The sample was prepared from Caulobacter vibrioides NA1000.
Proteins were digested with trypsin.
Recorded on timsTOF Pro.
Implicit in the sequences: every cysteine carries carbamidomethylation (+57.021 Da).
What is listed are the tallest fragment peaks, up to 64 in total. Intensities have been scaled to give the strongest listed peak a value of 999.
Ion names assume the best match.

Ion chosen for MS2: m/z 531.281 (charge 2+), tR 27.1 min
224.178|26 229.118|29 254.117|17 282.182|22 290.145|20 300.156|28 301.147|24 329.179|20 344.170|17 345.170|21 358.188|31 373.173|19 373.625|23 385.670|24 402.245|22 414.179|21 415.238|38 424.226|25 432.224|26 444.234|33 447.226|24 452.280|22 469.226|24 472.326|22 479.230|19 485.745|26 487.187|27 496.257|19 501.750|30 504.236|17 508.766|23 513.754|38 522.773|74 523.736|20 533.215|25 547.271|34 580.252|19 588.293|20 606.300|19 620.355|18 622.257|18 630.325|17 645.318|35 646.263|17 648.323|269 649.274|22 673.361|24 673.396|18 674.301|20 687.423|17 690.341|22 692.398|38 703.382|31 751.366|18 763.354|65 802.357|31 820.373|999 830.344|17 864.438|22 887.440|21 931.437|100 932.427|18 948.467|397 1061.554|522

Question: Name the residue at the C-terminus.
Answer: Arginine, i.e. R.

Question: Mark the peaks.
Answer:
mz,ion
648.323,y4
763.354,y5
820.373,y6
948.467,y7
887.440,b7
344.170,y2-17
373.173,y5-18^2+
802.357,y6-18
931.437,y7-17
224.178,b2-18
282.182,b3-17
1061.554,p
301.147,KGD internal

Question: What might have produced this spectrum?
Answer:
#1 LKGDTWWR (99%)

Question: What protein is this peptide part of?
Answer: Iron-regulated outer membrane virulence protein (CCNA_01196, A0A0H3C8V7), residues 410 to 417.

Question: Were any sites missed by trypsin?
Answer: The number of missed sites is 1: after K2.

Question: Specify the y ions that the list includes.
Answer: y4, y5, y6 and y7.